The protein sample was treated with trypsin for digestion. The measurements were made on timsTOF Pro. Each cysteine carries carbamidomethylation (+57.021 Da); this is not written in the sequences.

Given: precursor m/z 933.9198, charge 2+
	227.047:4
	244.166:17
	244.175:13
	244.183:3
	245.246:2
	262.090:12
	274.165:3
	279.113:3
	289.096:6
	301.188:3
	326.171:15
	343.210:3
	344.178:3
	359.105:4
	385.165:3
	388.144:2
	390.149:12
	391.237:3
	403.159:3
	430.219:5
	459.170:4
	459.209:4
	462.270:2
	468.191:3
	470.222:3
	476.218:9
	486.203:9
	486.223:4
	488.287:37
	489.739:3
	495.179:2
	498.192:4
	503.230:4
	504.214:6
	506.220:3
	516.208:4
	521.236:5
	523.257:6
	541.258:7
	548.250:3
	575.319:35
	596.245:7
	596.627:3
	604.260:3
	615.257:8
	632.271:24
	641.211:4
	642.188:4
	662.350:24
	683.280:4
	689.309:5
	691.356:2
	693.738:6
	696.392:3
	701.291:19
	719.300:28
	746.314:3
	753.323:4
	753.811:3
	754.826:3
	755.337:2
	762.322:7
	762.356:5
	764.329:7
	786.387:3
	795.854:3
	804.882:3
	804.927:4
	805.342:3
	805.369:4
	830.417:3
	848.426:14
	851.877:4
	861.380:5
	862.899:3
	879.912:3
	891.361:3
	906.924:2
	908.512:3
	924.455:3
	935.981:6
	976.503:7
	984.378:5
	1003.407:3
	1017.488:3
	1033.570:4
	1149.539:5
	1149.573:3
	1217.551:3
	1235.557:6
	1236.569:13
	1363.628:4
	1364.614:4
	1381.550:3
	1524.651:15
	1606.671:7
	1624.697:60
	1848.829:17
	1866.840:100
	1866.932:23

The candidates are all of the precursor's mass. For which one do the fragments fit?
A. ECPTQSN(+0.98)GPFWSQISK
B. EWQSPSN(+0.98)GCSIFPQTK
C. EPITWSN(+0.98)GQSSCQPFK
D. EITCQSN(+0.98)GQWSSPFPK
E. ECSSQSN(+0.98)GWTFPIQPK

Answer: D, EITCQSN(+0.98)GQWSSPFPK. How many b and y ions match? 0 for A, 0 for B, 2 for C, 16 for D and 1 for E.

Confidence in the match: strong
Fragment matches: y2 (244.166), y3 (391.237), y4 (488.287), y5 (575.319), y6 (662.350), y7 (848.426), y8 (976.503), y11 (1235.557), y12 (1363.628), y13++ (762.322), y14 (1624.697), b3 (344.178), b4 (504.214), b5 (632.271), b6 (719.300), b8 (891.361), y7-H2O (830.417), y11-H2O (1217.551), y13-H2O++ (753.323), y13-NH3++ (753.811), b3-H2O (326.171), b4-H2O (486.203), b6-H2O (701.291), b14-NH3 (1606.671), a4 (476.218), p (1866.840), CQ internal (289.096), QSN(+0.98)G internal (388.144), ITCQ internal (503.230)